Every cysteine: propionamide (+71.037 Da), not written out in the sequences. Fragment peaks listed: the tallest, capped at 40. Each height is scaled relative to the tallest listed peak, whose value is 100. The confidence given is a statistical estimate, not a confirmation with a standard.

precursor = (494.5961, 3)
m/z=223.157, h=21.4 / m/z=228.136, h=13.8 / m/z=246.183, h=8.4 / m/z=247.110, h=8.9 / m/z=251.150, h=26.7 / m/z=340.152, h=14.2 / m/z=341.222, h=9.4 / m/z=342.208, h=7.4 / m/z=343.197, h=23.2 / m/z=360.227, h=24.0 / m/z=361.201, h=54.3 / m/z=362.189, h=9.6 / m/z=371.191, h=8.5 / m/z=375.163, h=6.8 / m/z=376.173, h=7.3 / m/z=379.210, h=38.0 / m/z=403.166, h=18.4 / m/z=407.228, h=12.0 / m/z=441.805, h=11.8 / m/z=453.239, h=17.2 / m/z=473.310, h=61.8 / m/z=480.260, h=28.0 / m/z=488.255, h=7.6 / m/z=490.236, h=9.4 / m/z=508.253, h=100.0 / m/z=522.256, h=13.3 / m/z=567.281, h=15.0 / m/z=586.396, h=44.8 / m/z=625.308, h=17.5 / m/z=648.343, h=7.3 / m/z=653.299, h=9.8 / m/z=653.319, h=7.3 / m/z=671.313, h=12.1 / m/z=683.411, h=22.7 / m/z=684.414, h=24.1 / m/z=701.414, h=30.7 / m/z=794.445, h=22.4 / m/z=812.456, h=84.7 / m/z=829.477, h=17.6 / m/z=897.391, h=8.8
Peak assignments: b4 at 508.25, y4 at 473.31, b3-H2O at 361.20, y5 at 586.40, b3 at 379.21, a4 at 480.26, b2 at 251.15, y3 at 360.23, y3-NH3 at 343.20, y6 at 683.41, y7-NH3 at 794.45, a2 at 223.16, internal LN at 228.14, b5 at 671.31, b5-H2O at 653.30, b3-NH3 at 362.19, internal LLN at 341.22, b4-H2O at 490.24, internal LQE at 371.19, y2 at 246.18, y6++ at 342.21
ID: HLQEYQD[Dehydrated]LLNVK (highly likely)
Mods: dehydration on D7; Molecular formula: C67H104N18O20; Theoretical neutral mass: 1480.7674 Da; Error: -0.6 ppm; Intensity explained: 63%; Bond coverage: 9 of 11; Protein: Glial fibrillary acidic protein (GFAP, P14136); Measured neutral mass: 1480.766 Da

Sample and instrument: The sample under study is from Homo sapiens. Conditions of this sample: material: cerebral cortex; clinical group: Alzheimer disease; extract: sarkosyl-insoluble fraction. Protein cleavage by trypsin. Spectrometer: timsTOF Pro.